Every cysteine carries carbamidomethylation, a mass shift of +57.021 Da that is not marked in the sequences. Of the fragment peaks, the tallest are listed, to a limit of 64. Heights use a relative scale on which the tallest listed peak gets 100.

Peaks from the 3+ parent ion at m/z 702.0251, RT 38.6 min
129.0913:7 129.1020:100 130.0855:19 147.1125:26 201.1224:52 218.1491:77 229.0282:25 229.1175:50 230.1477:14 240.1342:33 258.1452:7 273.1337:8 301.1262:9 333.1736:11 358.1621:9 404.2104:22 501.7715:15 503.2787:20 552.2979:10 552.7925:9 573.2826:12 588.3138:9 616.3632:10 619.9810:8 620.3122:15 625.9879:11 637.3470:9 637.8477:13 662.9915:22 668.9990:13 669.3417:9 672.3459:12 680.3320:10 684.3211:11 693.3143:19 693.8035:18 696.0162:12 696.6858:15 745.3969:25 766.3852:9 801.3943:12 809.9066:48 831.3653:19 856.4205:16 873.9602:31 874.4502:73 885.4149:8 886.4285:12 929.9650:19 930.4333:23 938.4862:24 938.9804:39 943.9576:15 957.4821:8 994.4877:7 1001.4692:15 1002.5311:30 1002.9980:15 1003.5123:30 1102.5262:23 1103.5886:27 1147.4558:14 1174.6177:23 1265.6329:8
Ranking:
  VEEKSEEVATKEELVADAK: very strong
Calculated mass: 2103.0583 Da; Precursor error: -2.3 ppm; Share of listed intensity explained: 80%; From protein: Neurofilament medium polypeptide (NEFM, P07197); Residues: 588-606; Species: Homo sapiens; Neutral mass: 2103.053 Da
Annotated peaks:
129.0913 7 ?
129.1020 100 y1-H2O
130.0855 19 y1-NH3
147.1125 26 y1
201.1224 52 a2
218.1491 77 y2
229.0282 25 ?
229.1175 50 b2
230.1477 14 int. TK
240.1342 33 int. EK-H2O
258.1452 7 int. EK
273.1337 8 ?
301.1262 9 ?
333.1736 11 y3
358.1621 9 b3
404.2104 22 y4
501.7715 15 y9++
503.2787 20 y5
552.2979 10 y10++
552.7925 9 ?
573.2826 12 b5
588.3138 9 ?
616.3632 10 y6
619.9810 8 ?
620.3122 15 ?
625.9879 11 y17+++
637.3470 9 y12++
637.8477 13 y12++ isotope
662.9915 22 ?
668.9990 13 y18+++
669.3417 9 ?
672.3459 12 ?
680.3320 10 b12++
684.3211 11 b6-H2O
693.3143 19 ?
693.8035 18 ?
696.0162 12 prec-H2O+++
696.6858 15 ?
745.3969 25 y7
766.3852 9 y14++
801.3943 12 b14++
809.9066 48 y15++
831.3653 19 b7
856.4205 16 y8-H2O
873.9602 31 y16++
874.4502 73 y8
885.4149 8 ?
886.4285 12 ?
929.9650 19 y17-NH3++
930.4333 23 b8
938.4862 24 y17++
938.9804 39 y17++ isotope
943.9576 15 b17++
957.4821 8 ?
994.4877 7 y18-NH3++
1001.4692 15 b9
1002.5311 30 y9
1002.9980 15 y18++
1003.5123 30 ?
1102.5262 23 b10
1103.5886 27 y10
1147.4558 14 ?
1174.6177 23 y11
1265.6329 8 ?

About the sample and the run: Species of origin: Homo sapiens. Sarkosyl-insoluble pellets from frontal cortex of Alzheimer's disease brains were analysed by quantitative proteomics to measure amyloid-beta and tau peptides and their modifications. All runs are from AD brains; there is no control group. Experimental condition: material: frontal cortex; clinical group: Alzheimer's disease. Proteins were digested with trypsin. Peptides were fragmented with HCD and the spectra were recorded on Orbitrap Eclipse.